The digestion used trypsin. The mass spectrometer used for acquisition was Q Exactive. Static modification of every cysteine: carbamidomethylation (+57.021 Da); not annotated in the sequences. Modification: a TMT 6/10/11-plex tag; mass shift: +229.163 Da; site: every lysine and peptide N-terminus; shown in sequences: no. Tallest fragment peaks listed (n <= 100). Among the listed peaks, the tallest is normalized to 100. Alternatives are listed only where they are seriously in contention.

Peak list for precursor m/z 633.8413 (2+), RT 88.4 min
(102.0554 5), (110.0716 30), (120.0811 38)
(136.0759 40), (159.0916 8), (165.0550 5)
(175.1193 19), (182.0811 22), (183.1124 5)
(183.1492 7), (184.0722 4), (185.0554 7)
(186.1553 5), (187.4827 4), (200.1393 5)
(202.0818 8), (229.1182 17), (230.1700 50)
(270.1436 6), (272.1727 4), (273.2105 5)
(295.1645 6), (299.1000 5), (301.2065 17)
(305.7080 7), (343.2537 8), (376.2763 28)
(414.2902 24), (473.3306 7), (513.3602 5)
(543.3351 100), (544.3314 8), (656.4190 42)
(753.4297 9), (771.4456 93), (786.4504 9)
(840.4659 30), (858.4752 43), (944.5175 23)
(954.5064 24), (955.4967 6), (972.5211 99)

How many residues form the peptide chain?
9 residues.

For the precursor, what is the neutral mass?
1265.668 Da, i.e. (m/z − 1.00728) × 2.

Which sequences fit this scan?
1. ALELDSNLY (0.99)

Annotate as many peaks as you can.
543.3351: b(3)
972.5211: b(7)
771.4456: b(5)
230.1700: whole tag
858.4752: b(6)
656.4190: b(4)
136.0759: imm Y
840.4659: b(6)-H2O
414.2902: b(2)
954.5064: b(7)-H2O
182.0811: y(1)
229.1182: internal-LD
301.2065: b(1)
753.4297: b(5)-H2O
202.0818: internal-SN
295.1645: y(2)
955.4967: b(7)-NH3
102.0554: imm E
273.2105: a(1)
184.0722: internal-SN-H2O

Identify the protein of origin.
Myosin-9 (Myh9, Q8VDD5), residues 746 to 754.

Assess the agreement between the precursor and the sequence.
With a calculated m/z of 633.8426, the error comes to -2.0 ppm.

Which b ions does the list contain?
b1, b2, b3, b4, b5, b6 and b7.

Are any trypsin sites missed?
No.